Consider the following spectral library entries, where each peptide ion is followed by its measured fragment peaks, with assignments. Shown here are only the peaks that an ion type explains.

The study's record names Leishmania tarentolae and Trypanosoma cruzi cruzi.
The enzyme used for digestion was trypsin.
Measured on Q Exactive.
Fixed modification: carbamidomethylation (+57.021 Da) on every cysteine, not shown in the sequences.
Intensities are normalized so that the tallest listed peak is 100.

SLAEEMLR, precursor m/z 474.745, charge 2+
(173.1282 100%) a2
(748.3632 52%) y6
(201.1229 29%) b2
(86.0968 22%) immonium L/I
(677.3292 17%) y5
(548.2833 14%) y4
(175.1188 11%) y1
(419.2456 8%) y3
(201.0867 6%) internal AE
(330.1280 4%) internal AEE
(659.3179 3%) y5-18
(173.0923 3%) internal AE-28
(288.2032 3%) y2
(272.1594 3%) b3
(402.2143 2%) y3-17
(271.1773 2%) y2-17
Chance of being right: 0.99